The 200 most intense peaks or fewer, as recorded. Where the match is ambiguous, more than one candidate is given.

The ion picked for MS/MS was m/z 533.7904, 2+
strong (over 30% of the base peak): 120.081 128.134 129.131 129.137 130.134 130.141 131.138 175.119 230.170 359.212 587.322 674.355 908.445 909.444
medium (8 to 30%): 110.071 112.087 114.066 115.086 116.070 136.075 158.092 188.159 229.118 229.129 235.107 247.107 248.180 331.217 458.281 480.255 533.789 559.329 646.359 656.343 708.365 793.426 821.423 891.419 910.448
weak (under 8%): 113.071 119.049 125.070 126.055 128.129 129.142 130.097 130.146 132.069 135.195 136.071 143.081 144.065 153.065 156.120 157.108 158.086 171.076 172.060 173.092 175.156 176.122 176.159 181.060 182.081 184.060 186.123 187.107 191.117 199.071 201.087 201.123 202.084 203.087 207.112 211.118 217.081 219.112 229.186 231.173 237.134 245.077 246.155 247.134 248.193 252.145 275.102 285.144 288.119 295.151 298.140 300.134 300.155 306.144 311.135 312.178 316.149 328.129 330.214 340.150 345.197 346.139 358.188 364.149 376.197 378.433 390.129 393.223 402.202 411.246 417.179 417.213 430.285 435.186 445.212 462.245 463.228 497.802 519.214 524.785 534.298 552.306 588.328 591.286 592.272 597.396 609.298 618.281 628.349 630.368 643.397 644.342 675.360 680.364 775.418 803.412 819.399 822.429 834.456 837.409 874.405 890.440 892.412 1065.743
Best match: (tmt)-EVESFAR, very high
Modifications: a TMT 6/10/11-plex tag on the N-terminus | Monoisotopic mass: 1065.5658 Da | Share of listed intensity explained: 75% | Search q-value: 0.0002 | Protein: Probable glutathione peroxidase 8 (GPX8, Q8TED1) | Order taken from the database: none
What each peak is: 112.087 is Imm-R-NH3; 120.081 is Imm-F; 128.129 is tag reporter; 128.134 is tag reporter; 129.131 is tag reporter; 129.137 is tag reporter; 129.142 is tag reporter; 130.134 is tag reporter; 130.141 is tag reporter; 130.146 is tag reporter; 131.138 is tag reporter; 157.108 is y1-H2O+; 158.092 is y1-NH3+; 175.119 is y1+; 176.122 is y1+ M+1; 191.117 is int. FA-CO; 199.071 is int. ES-H2O; 201.123 is int. VE-CO; 207.112 is int. SF-CO; 217.081 is int. ES; 219.112 is int. FA; 229.118 is int. VE; 229.129 is y2-NH3+; 230.170 is tag ion; 231.173 is tag ion M+1; 235.107 is int. SF; 246.155 is y2+; 298.140 is int. VES-H2O; 306.144 is int. SFA; 316.149 is int. VES; 331.217 is a1+; 346.139 is int. ESF-H2O; 359.212 is b1+; 364.149 is int. ESF; 376.197 is y3-NH3+; 393.223 is y3+; 430.285 is a2+; 435.186 is int. ESFA; 458.281 is b2+; 462.245 is y4-H2O+; 463.228 is y4-NH3+; 480.255 is y4+; 524.785 is prec-H2O++; 533.789 is prec++; 559.329 is a3+; 587.322 is b3+; 588.328 is b3+ M+1; 591.286 is y5-H2O+; 592.272 is y5-NH3+; 609.298 is y5+; 646.359 is a4+; 656.343 is b4-H2O+; 674.355 is b4+; 675.360 is b4+ M+1; 708.365 is y6+; 793.426 is a5+; 803.412 is b5-H2O+; 821.423 is b5+; 822.429 is b5+ M+1

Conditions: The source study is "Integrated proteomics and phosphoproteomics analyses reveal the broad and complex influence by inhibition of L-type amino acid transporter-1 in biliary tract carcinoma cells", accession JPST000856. Species sampled: Homo sapiens. Experimental condition: strain: KKU-100; material: biliary tract cancer cells; extract: whole proteome. The peptides result from digestion with trypsin. Acquisition was done on Q Exactive.